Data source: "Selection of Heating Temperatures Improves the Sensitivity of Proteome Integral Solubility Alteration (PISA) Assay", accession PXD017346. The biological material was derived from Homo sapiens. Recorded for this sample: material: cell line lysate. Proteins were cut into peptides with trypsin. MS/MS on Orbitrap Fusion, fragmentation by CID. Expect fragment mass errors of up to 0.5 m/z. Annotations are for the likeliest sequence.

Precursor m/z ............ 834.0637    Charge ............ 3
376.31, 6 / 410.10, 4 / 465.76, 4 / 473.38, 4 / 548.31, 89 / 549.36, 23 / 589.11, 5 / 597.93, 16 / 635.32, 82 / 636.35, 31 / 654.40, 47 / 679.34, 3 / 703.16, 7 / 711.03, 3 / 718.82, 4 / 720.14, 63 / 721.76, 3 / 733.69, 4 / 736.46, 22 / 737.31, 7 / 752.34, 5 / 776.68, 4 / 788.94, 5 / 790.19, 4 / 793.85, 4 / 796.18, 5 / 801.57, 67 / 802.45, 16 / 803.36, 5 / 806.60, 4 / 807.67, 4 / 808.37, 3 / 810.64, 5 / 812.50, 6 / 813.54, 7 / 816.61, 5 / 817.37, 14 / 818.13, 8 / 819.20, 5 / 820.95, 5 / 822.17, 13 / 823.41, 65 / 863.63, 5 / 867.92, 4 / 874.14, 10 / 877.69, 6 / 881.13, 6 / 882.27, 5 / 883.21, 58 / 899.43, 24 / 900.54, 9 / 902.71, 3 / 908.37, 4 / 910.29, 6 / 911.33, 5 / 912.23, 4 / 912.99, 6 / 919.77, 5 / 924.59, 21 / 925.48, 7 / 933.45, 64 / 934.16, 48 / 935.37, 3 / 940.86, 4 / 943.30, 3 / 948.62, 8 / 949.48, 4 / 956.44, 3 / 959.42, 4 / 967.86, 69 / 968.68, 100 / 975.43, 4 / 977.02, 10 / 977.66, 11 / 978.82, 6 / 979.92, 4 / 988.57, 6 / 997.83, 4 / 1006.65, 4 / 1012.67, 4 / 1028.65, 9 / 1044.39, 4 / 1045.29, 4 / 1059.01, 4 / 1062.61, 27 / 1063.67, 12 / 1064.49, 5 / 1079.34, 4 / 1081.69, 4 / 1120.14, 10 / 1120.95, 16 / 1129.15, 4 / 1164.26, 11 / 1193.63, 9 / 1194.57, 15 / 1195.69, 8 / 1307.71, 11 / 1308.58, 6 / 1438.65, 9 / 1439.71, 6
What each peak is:
548.31,y4
635.32,y5 +S
736.46,y6 +T
1062.61,y8 +YY
1193.63,y9 +M
812.50,y13(2+)
956.44,y16(2+) +NSS
948.62,b7
1194.57,b9 +MD
1307.71,b10 +I
1438.65,b11 +M
720.14,b11(2+)
801.57,b12(2+) +Y
883.21,b13(2+) +Y
933.45,b14(2+) +T
977.02,b15(2+) +S
874.14,b13-18(2+)
924.59,b14-18(2+)
967.86,b15-18(2+)
899.43,y7 or y15(2+)
549.36,y4 M+1
636.35,y5 M+1
737.31,y6 M+1
949.48,b7 M+1
1063.67,y8 M+1
1195.69,b9 M+1
1308.58,b10 M+1
1439.71,b11 M+1
Proposed peptide: [+229.1629]-DMLNSSAMDIMYYTSPLYR
Confidence in the match: very high, 99%
Not ruled out: nothing close
Monoisotopic mass: 2499.1687 Da
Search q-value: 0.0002
Taxon: Homo sapiens